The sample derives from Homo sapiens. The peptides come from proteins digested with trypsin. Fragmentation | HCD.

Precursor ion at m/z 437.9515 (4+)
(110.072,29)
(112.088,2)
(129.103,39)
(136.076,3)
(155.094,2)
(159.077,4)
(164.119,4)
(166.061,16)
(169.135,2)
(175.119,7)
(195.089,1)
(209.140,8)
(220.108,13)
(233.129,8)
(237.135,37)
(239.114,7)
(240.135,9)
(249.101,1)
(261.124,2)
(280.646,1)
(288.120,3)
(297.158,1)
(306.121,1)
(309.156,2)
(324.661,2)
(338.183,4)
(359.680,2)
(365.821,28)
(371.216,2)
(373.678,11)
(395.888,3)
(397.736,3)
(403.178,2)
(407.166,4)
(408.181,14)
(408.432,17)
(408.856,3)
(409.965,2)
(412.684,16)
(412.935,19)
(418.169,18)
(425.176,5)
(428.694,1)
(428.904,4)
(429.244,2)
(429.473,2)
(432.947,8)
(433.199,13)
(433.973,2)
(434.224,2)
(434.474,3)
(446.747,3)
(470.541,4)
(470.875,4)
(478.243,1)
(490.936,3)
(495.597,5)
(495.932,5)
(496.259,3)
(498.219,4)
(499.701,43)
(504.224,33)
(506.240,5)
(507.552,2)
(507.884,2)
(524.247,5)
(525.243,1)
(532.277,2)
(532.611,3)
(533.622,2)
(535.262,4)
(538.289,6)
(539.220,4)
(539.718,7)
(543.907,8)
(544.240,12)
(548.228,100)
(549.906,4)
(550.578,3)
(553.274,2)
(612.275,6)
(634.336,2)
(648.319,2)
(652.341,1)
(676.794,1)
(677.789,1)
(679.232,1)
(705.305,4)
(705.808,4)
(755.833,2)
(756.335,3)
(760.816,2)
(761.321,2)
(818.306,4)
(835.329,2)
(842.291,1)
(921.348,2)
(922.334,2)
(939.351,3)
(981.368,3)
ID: THTGEKPFAC(+57.02)DIC(+57.02)GR - likely
Neutral mass: 1747.777 Da
Peak labels: 110.072 imm H | 175.119 y_1 | 239.114 b_2 | 412.684 y_14 4+ | 412.935 y_14 4+ isotope | 470.541 y_12 3+ | 470.875 y_12 3+ isotope | 499.701 y_8 2+ | 504.224 y_13 3+ | 539.220 y_9-H2O 2+ | 539.718 y_9-NH3 2+ | 548.228 y_9 2+ | 549.906 y_14 3+ | 612.275 y_10 2+ | 676.794 y_11 2+ | 705.305 y_12 2+ | 705.808 y_12 2+ isotope | 755.833 y_13 2+ | 756.335 y_13 2+ isotope | 981.368 y_8-NH3